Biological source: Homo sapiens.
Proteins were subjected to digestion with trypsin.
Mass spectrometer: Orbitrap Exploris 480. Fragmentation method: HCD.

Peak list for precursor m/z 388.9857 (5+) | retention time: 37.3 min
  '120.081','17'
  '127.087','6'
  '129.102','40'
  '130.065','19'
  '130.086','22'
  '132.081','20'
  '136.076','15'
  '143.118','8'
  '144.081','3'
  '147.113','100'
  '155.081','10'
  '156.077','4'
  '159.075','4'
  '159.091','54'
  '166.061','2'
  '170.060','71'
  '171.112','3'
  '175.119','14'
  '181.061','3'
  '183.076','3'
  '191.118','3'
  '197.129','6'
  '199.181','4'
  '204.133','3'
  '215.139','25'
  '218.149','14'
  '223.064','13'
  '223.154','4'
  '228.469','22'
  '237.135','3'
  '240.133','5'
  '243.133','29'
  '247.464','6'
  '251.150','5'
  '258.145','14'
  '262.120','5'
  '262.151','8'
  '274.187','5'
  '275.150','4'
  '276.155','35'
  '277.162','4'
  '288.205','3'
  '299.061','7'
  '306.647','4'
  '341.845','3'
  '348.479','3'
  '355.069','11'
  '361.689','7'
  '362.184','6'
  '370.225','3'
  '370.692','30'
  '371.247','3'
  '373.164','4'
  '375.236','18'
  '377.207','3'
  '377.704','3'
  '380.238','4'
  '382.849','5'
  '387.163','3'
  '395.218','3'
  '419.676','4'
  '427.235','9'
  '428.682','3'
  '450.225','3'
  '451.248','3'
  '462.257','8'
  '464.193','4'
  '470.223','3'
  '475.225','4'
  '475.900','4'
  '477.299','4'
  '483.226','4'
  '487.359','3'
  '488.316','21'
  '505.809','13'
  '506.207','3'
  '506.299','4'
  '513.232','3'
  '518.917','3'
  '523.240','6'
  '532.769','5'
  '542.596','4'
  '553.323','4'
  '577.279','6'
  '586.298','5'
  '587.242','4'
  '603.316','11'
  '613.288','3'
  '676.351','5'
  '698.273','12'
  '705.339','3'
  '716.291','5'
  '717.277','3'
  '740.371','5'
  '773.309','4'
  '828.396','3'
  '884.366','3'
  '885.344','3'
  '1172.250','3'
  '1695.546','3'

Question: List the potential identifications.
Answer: WEAERDDWLHNRDAK (near certain)

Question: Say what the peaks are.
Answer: {"y1-H2O": 129.102, "y1-NH3": 130.086, "y1": 147.113, "immonium W": 159.091, "y2": 218.149, "y6³⁺": 247.464, "y6-H2O²⁺": 361.689, "y6-NH3²⁺": 362.184, "y6²⁺": 370.692, "b3": 387.163, "y7²⁺": 427.235, "y11³⁺": 475.900, "y12³⁺": 518.917, "internal HNRD": 523.240, "y13³⁺": 542.596, "y5-NH3": 586.298, "y5": 603.316, "y6": 740.371, "b7-NH3": 885.344}

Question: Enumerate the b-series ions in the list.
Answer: b3.

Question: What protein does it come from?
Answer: CCAAT/enhancer-binding protein zeta (CEBPZ, Q03701), residues 1015 to 1029.

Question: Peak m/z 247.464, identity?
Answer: The ion y6³⁺ accounts for m/z 247.464: the last 6 residues (HNRDAK), charge 3+.